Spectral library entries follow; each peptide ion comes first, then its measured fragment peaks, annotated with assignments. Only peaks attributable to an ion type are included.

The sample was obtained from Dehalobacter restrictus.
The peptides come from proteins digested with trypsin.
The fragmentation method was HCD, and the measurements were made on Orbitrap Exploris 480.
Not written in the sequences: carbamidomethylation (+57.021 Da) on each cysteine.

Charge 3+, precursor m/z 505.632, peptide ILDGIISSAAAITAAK
645.392 <100> "y7",
399.223 <91> "b4",
574.355 <90> "y6",
390.235 <83> "y4",
512.307 <73> "b5",
286.140 <73> "int LDG",
199.180 <68> "a2",
503.318 <56> "y5",
484.313 <46> "a5",
890.494 <43> "y10",
716.429 <38> "y8",
227.175 <36> "b2",
289.187 <30> "y3",
803.462 <30> "y9",
218.150 <28> "y2",
371.228 <22> "a4",
147.113 <21> "y1",
129.102 <17> "y1-18",
143.081 <16> "int AA",
115.087 <15> "int AA-28",
357.213 <15> "int AAIT",
131.082 <14> "int SA-28",
1003.577 <13> "y11",
159.076 <12> "int SA",
625.389 <11> "b6",
286.173 <11> "int AIT",
268.166 <11> "int AIT-18",
342.202 <11> "b3",
201.123 <11> "y2-17",
130.086 <10> "y1-17",
284.197 <10> "int GII",
228.098 <9> "int SSA-18",
157.061 <9> "int SS-18",
173.092 <9> "int TA",
200.139 <9> "y2-18",
143.118 <8> "int GI-28",
175.071 <7> "int SS",
230.113 <7> "int SAA",
157.134 <7> "int AI-28",
147.076 <7> "int SS-28",
381.212 <7> "b4-18",
301.150 <6> "int SAAA",
244.129 <6> "int TAA",
317.146 <6> "int SSAA",
494.296 <6> "b5-18",
197.129 <6> "int IT-18",
215.139 <5> "int IT",
694.412 <5> "b7-18",
872.483 <5> "y10-18",
185.129 <5> "int AI",
214.119 <5> "int AAA",
171.113 <5> "int GI",
229.118 <4> "int LD",
597.399 <4> "a6",
246.109 <4> "int SSA",
781.447 <4> "b8-18"
Confidence: 99%

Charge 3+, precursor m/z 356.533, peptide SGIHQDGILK
110.071 <100> "immonium H",
147.113 <100> "y1",
405.727 <91> "y7^2",
129.102 <85> "y1-18",
130.086 <75> "y1-17",
260.197 <44> "y2",
143.118 <41> "int GI-28",
117.066 <34> "a2",
673.388 <28> "y6",
145.061 <20> "b2",
251.151 <19> "int IH",
308.172 <19> "int GIH",
656.362 <18> "y6-17",
810.447 <18> "y7",
490.780 <18> "y9^2",
695.310 <16> "b7",
523.262 <15> "b5",
430.303 <14> "y4",
545.329 <12> "y5",
266.126 <12> "int HQ",
438.173 <10> "int HQDG",
242.187 <9> "y2-18",
482.268 <9> "y9-17^2",
223.156 <8> "int IH-28",
414.198 <8> "int QDGI",
655.376 <8> "y6-18",
381.151 <8> "int HQD",
395.203 <7> "b4",
171.113 <7> "int GI",
301.115 <6> "int QDG",
286.140 <5> "int DGI",
436.232 <5> "int GIHQ",
198.105 <4> "b4^2",
244.094 <4> "int QD",
367.211 <4> "a4",
396.187 <4> "b8-17^2",
677.300 <4> "b7-18"
Confidence: 99%

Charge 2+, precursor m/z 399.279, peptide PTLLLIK
700.496 <100> "y6",
147.113 <81> "y1",
425.275 <66> "b4",
328.223 <65> "int TLL",
171.113 <56> "a2",
130.086 <55> "y1-17",
599.448 <49> "y5",
129.102 <48> "y1-18",
260.197 <47> "y2",
227.175 <41> "int LL",
441.307 <41> "int TLLL",
312.192 <41> "b3",
199.108 <35> "b2",
340.259 <33> "int LLL",
373.281 <30> "y3",
486.364 <29> "y4",
215.139 <29> "int TL",
294.181 <27> "b3-18",
181.097 <24> "b2-18",
397.281 <23> "a4",
538.359 <22> "b5",
199.180 <17> "int LL-28",
510.365 <16> "a5",
520.349 <12> "b5-18",
310.212 <9> "int TLL-18",
407.265 <8> "b4-18",
187.144 <8> "int TL-28",
242.186 <6> "y2-18",
682.485 <5> "y6-18",
197.128 <4> "int TL-18",
453.343 <3> "int LLLI",
284.196 <2> "a3",
651.445 <1> "b6",
243.170 <1> "y2-17"
Confidence: 99%